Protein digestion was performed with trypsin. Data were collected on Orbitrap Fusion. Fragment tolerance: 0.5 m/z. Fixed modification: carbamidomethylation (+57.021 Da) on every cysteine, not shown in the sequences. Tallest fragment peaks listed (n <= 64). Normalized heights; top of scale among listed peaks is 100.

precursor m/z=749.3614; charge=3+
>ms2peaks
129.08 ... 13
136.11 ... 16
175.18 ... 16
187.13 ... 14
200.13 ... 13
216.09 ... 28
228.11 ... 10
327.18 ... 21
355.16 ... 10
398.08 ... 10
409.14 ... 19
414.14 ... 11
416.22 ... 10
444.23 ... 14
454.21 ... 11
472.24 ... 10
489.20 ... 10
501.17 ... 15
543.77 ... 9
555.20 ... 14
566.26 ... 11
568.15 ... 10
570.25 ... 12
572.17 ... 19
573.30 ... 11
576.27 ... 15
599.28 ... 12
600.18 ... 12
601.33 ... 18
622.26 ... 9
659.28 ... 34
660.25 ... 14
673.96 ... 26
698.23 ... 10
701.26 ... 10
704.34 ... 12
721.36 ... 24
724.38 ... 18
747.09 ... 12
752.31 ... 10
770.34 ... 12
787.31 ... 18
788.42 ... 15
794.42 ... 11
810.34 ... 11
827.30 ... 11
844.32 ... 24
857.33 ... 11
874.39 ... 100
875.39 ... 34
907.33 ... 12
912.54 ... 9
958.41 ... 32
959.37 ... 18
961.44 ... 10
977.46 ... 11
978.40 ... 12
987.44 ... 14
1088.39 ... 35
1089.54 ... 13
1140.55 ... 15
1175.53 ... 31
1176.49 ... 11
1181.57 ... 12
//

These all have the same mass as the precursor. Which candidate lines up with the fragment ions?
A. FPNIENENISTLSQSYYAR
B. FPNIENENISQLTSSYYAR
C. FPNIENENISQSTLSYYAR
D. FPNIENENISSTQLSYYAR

A, sequence FPNIENENISTLSQSYYAR. b and y ions matched to peaks: 13 for A, 10 for B, 10 for C and 11 for D.

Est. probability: 0.99
Interpreted peaks: 136.11 = imm. Y, 175.18 = y1, 409.14 = y3, 444.23 = a4, 454.21 = b4-H2O, 472.24 = b4, 555.20 = y4-NH3, 572.17 = y4, 601.33 = b5, 659.28 = y5, 660.25 = y5 13C, 698.23 = b6-NH3, 721.36 = b13-H2O(2+), 770.34 = y6-NH3, 787.31 = y6, 794.42 = b14(2+), 827.30 = b7-NH3, 844.32 = b7, 857.33 = y7-NH3, 874.39 = y7, 875.39 = y7 13C, 958.41 = b8, 959.37 = b8 13C, 987.44 = y8, 1088.39 = y9, 1089.54 = y9 13C, 1175.53 = y10, 1176.49 = y10 13C